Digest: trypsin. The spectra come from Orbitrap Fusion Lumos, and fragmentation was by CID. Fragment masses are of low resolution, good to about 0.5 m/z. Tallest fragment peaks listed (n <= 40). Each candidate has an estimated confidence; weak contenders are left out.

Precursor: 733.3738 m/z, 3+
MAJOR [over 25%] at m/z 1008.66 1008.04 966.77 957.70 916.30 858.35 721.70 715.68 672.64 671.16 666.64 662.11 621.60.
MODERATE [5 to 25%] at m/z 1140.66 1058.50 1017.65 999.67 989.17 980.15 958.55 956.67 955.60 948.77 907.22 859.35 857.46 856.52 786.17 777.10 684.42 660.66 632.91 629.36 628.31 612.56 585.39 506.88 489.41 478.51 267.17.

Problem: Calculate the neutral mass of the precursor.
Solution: 2197.100 Da, from (m/z − 1.00728) × 3.

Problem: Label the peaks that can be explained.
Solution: y2 = 267.17, y5 = 628.31, y7 = 858.35, y9 = 1058.50, b3 = 585.39, b4 = 684.42, b6 = 856.52, b7 = 955.60, b7 2+ = 478.51, b8 2+ = 506.88, b9 = 1140.66, b10 2+ = 621.60, b11 2+ = 671.16, b13 2+ = 786.17, b15 2+ = 916.30, b16 2+ = 966.77, b10-H2O 2+ = 612.56, b11-H2O 2+ = 662.11, b13-H2O 2+ = 777.10, b15-H2O 2+ = 907.22, b16-H2O 2+ = 957.70, b17-H2O 2+ = 1008.04, y5 isotope = 629.36, b6 isotope = 857.46, y7 isotope = 859.35, b7 isotope = 956.67

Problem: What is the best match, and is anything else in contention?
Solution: {"[+229.1629]-EILVGDVGQTVDDPYTTF": "secure, 99%"}

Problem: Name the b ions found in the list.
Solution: b3, b4, b6, b7, b8, b9, b10, b11, b13, b15 and b16.

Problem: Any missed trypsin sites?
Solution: None were missed.

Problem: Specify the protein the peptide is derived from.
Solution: Cofilin-1 (Cfl1, P45592), residues 54 to 71 (other genes whose proteins hold it: 1).

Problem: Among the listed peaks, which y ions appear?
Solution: y2, y5, y7 and y9.